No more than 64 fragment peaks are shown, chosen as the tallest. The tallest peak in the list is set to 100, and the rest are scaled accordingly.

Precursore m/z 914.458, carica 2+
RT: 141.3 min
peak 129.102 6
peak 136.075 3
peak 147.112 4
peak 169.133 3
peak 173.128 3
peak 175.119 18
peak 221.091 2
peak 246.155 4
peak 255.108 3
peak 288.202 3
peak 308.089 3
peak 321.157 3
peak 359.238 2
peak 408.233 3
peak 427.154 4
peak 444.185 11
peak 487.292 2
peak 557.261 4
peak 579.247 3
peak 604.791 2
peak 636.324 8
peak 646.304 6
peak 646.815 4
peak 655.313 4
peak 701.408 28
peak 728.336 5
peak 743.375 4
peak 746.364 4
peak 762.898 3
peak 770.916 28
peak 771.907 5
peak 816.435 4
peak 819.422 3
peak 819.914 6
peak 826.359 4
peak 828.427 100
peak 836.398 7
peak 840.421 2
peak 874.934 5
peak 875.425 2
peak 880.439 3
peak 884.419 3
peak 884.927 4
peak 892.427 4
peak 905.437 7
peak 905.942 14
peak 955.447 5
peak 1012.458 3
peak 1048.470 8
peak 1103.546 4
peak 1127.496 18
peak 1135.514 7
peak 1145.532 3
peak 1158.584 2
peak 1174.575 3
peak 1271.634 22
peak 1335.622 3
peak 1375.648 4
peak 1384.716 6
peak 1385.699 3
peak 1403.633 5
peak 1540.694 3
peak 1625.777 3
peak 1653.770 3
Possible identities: {"GDDRLPAGTEDYIHIR": 0.90}
Mods: none
Theoretical neutral mass: 1826.8911 Da
Matched intensity: 69%
Bond coverage: 11 of 15
Source protein: Eukaryotic translation initiation factor 1 (eif1, Q7ZUI8)
Location: 19-34
Measured neutral mass: 1826.901 Da
Order taken from the database: G1-D2, G8-E10, Y12-I13
Peaks accounted for: 136.08 -> immonium Y, 175.12 -> y1+, 288.20 -> y2+, 408.23 -> y3-NH3+, 427.15 -> b4-NH3+, 444.19 -> b4+, 557.26 -> b5+, 636.32 -> y11++, 701.41 -> y5+, 770.92 -> y13++, 816.44 -> y6+, 819.42 -> y14-H2O++, 819.91 -> y14-NH3++, 828.43 -> y14++, 905.44 -> parent-H2O++, 905.94 -> parent-NH3++, 1012.46 -> b10+, 1103.55 -> y9+, 1127.50 -> b11+, 1174.58 -> y10+, 1271.63 -> y11+, 1375.65 -> a13+, 1384.72 -> y12+, 1403.63 -> b13+, 1540.69 -> b14+, 1625.78 -> a15+, 1653.77 -> b15+

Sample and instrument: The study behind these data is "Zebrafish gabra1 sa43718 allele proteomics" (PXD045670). Taxon: Danio rerio. The protease used was trypsin. Acquired on Q Exactive.